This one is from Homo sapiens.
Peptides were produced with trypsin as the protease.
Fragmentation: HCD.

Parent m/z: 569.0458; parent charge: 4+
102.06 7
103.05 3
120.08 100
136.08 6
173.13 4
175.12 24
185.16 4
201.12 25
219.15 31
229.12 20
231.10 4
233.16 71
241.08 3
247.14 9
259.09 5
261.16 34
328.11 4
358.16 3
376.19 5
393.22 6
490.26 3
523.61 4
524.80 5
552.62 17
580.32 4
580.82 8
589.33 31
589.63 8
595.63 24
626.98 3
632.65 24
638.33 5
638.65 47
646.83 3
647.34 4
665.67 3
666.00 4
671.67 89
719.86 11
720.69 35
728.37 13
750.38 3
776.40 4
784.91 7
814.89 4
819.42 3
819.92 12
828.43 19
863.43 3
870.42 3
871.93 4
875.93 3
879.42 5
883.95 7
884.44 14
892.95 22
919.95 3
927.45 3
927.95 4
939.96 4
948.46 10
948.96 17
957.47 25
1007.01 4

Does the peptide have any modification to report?
No reportable modification.

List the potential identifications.
IFVEESIYDEFVRRSVER 99%

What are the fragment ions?
immonium E (102.06) | immonium F (120.08) | immonium Y (136.08) | int(SI-CO) (173.13) | y1 (175.12) | int(SI) (201.12) | int(FV-CO) (219.15) | int(VE) (229.12) | int(EE-CO) (231.10) | a2 (233.16) | int(EE-H2O) (241.08) | int(FV) (247.14) | int(EE) (259.09) | b2 (261.16) | int(VEE) (358.16) | int(FVE) (376.19) | y9³⁺ (393.22) | y4 (490.26) | y12³⁺ (523.61) | y8²⁺ (524.80) | y13³⁺ (552.62) | y9-H2O²⁺ (580.32) | y9-NH3²⁺ (580.82) | y9²⁺ (589.33) | y14³⁺ (595.63) | y10-NH3²⁺ (638.33) | y15³⁺ (638.65) | y10²⁺ (646.83) | y16³⁺ (671.67) | y11-NH3²⁺ (719.86) | y17³⁺ (720.69) | y11²⁺ (728.37) | y12-NH3²⁺ (776.40) | y12²⁺ (784.91) | y13-H2O²⁺ (819.42) | y13-NH3²⁺ (819.92) | y13²⁺ (828.43) | b14-NH3²⁺ (883.95) | y14-NH3²⁺ (884.44) | y14²⁺ (892.95) | b15-NH3²⁺ (927.45) | b15-NH3²⁺+i (927.95) | y15-H2O²⁺ (948.46) | y15-NH3²⁺ (948.96) | y15²⁺ (957.47) | y16²⁺ (1007.01)

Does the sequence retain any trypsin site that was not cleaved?
The chain stayed uncut after R13 and R14, which makes 2.

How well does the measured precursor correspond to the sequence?
Taking 569.0445 as the calculated m/z, the error equals +2.3 ppm.

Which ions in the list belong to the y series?
y1, y4, y8, y9, y10, y11, y12, y13, y14, y15, y16 and y17.

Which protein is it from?
Aldehyde dehydrogenase 1A1 (ALDH1A1, P00352), residues 309 to 326.